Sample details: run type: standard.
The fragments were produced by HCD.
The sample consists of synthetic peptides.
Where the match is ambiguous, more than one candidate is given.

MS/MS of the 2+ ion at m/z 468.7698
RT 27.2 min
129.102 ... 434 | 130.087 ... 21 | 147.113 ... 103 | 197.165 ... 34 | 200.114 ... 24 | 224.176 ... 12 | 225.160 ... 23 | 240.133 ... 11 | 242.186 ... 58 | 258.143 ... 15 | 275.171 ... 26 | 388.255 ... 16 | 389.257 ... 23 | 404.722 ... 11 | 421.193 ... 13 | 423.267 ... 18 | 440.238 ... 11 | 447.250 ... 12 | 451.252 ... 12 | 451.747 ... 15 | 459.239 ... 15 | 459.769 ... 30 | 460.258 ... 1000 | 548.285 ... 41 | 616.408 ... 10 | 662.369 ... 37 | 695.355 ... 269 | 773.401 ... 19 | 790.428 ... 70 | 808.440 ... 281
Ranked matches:
1) KLFC[Carbamidomethyl]LQK (prob. 99%)
Mods: carbamidomethylation on C4
Formula: C43H73N11O10S
Calculated mass: 935.5263 Da
Intensity explained: 94%
Backbone bonds with an ion: 6 of 6
Observed mass: 935.525 Da
Order not fixed by the main ion series: none
Fragment matches: 129.102 y1-18 | 130.087 y1-17 | 147.113 y1 | 224.176 b2-18 | 225.160 b2-17 | 242.186 b2 | 258.143 y2-17 | 275.171 y2 | 388.255 y3 | 389.257 b3 | 404.722 y6^2 | 421.193 int. LFC[Carbamidomethyl] | 459.769 p-18^2 | 460.258 p-17^2 | 548.285 y4 | 662.369 b5 | 695.355 y5 | 773.401 b6-17 | 790.428 b6 | 808.440 y6